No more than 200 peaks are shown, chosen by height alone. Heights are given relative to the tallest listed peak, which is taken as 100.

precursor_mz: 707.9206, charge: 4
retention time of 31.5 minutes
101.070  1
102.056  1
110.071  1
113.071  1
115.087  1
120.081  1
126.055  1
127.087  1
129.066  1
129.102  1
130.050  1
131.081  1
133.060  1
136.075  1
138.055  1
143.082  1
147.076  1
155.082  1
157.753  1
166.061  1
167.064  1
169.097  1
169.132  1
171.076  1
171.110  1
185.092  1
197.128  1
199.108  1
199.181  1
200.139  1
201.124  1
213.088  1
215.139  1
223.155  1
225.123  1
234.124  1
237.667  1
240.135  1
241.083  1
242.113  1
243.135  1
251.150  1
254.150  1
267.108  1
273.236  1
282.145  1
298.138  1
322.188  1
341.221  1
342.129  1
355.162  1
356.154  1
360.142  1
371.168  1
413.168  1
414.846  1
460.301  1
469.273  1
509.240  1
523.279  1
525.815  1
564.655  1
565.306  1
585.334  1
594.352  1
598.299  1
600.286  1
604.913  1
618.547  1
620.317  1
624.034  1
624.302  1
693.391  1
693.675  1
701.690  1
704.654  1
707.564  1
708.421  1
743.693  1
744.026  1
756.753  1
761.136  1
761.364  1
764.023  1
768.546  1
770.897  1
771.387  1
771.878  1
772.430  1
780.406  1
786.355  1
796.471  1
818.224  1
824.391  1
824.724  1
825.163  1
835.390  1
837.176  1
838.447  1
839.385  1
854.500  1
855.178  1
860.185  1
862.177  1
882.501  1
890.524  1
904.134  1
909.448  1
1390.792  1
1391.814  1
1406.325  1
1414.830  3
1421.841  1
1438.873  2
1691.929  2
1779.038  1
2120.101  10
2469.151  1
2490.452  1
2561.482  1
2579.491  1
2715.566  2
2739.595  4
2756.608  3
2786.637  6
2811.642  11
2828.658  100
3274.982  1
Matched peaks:
p	2828.658
b23	2739.595
p^2	1414.830
y23	2715.566
y12	1438.873
y15	1779.038
y22-17	2561.482
Imm-H	110.071
y21-17	2490.452
b2	251.150
Imm-Q	101.070
Imm-E	102.056
y12-17	1421.841
b9^2	525.815
b12	1390.792
y22^3	860.185
a2	223.155
b8^2	460.301
b3	322.188
Assignment: IHAKRVTIMPKDIQLARRIRGERA
Match probability: 0.60

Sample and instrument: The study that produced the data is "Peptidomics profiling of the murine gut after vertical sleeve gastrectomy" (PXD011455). Species sampled: Mus musculus. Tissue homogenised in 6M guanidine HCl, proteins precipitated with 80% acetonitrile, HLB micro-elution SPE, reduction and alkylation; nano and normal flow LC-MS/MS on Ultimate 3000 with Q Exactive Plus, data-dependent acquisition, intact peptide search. The sample: extract: 80% acetonitrile supernatant, HLB solid phase extraction, reduced and alkylated peptides. Note that the peptides were measured with no protease digestion.